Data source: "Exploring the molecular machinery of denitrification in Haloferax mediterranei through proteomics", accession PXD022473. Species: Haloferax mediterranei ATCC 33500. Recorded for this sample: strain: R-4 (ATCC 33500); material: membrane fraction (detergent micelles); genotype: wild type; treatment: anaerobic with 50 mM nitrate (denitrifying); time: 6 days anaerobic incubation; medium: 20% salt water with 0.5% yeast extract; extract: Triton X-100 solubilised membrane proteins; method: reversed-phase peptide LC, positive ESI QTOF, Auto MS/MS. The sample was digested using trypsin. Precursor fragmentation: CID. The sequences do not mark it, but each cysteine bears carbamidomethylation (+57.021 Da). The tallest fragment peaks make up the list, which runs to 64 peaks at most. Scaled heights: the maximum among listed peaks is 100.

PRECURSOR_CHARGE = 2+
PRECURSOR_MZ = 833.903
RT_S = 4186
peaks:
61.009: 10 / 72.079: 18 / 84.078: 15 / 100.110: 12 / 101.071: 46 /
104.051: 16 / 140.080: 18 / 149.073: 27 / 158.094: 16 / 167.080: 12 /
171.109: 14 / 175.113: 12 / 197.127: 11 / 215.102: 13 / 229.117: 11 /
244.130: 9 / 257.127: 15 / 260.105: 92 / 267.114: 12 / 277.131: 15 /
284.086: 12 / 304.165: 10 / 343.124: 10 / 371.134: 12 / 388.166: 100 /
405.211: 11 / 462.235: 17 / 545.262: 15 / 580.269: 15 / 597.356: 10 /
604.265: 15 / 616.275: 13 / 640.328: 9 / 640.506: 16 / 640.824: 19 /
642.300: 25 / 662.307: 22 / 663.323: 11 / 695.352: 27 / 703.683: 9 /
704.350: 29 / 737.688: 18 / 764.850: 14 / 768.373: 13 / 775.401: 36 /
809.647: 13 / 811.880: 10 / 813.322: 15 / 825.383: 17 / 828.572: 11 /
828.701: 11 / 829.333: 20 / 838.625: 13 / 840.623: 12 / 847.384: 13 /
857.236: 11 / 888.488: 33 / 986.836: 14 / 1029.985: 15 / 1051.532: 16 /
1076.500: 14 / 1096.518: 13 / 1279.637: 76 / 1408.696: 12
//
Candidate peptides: {"MQQPMYILAEGTER": 0.99}
Modifications: none; Formula: C71H115N19O23S2; Monoisotopic mass: 1665.7855 Da; Explained intensity: 50%; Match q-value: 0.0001; From protein: Thermosome subunit (E6P09_06720, A0A4P8P7U9); Order not shown by the fragments: P4-M5, A9-E10, E13-R14
Assignments:
388.166,b_3
260.105,b_2
1279.637,y_11
101.071,immonium Q
775.401,y_7
888.488,y_8
704.350,y_12(2+)
695.352,y_12-H2O(2+)
662.307,y_6
462.235,y_4
825.383,precursor-NH3(2+)
1051.532,y_9
158.094,y_1-NH3
104.051,immonium M
257.127,internal-QQ
768.373,y_13(2+)
371.134,b_3-NH3
405.211,y_3
304.165,y_2
640.328,y_11(2+)